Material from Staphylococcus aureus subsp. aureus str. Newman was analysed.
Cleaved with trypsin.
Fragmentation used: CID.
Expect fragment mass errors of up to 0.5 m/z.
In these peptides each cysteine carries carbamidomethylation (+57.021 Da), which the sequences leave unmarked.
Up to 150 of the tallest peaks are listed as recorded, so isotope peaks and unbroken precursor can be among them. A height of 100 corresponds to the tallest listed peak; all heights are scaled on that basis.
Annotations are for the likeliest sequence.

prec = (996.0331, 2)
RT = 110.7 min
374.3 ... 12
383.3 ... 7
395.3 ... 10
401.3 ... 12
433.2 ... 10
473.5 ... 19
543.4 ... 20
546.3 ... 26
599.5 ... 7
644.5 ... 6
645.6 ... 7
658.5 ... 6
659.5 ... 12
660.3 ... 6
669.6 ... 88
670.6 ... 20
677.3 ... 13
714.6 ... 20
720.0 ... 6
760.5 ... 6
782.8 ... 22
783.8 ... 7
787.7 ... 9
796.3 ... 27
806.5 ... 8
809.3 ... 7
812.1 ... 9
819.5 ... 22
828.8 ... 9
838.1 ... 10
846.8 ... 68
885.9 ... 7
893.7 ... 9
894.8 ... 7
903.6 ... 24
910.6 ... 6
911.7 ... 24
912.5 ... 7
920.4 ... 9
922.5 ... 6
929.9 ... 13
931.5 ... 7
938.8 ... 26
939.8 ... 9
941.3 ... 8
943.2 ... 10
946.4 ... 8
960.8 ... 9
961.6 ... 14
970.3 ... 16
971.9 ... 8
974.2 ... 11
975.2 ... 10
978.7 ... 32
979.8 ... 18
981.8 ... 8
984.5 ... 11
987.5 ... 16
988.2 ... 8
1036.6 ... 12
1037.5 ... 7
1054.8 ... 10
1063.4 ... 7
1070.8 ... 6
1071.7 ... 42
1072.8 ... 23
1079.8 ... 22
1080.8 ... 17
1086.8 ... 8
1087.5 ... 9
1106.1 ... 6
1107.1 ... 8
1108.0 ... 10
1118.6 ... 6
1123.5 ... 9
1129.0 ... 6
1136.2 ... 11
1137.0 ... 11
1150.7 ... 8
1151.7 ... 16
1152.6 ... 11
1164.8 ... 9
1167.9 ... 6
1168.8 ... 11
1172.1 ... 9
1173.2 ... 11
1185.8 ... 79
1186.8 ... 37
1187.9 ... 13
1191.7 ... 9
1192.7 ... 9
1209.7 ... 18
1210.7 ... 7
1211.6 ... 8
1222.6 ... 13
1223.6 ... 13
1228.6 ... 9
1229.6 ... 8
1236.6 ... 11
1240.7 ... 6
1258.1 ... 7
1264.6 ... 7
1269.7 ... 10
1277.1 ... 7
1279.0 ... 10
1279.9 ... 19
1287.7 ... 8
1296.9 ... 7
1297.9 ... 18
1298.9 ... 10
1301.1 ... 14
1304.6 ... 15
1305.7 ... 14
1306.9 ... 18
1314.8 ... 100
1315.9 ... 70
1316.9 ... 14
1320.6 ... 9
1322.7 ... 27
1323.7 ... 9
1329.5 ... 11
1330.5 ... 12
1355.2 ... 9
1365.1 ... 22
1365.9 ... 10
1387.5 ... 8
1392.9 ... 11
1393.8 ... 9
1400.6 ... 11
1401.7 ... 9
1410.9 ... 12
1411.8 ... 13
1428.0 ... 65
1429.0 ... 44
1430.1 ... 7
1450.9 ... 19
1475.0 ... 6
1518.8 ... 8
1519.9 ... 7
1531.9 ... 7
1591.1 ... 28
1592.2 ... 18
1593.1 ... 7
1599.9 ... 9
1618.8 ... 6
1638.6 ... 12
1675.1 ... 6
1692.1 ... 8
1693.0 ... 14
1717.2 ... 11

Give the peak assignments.
374.3 y3
473.5 y4
669.6 y6
782.8 y7
911.7 y8
1071.7 y9
1185.8 y10
1314.8 y11
1428.0 y12
714.6 y12(2+)
1591.1 y13
1692.1 y14
846.8 y14(2+)
938.8 y16(2+)
401.3 b4
677.3 b6
806.5 b7
1209.7 b10
1322.7 b11
1518.8 b13
893.7 y8-H2O
1054.8 y9-NH3
1168.8 y10-NH3
1296.9 y11-H2O
1410.9 y12-NH3
383.3 b4-H2O
546.3 b5-H2O
659.5 b6-H2O
1191.7 b10-H2O
1304.6 b11-H2O
1599.9 b14-H2O
660.3 b6-H2O 13C
670.6 y6 13C
783.8 y7 13C
1072.8 y9 13C
1186.8 y10 13C
1210.7 b10 13C
1315.9 y11 13C
1323.7 b11 13C
1411.8 y12-NH3 13C
1429.0 y12 13C
1519.9 b13 13C
1592.2 y13 13C

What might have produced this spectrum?
DALTYIENCELPVVVKK
Reliability: 99%

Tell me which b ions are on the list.
b4, b6, b7, b10, b11 and b13.

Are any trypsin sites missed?
The count is 1, after K16.

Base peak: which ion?
m/z 1314.8 represents y11, namely the last 11 residues (ENCELPVVVKK), charge 1+.

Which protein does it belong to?
Phosphoribosylamine--glycine ligase (purD, P65895), residues 129 to 145.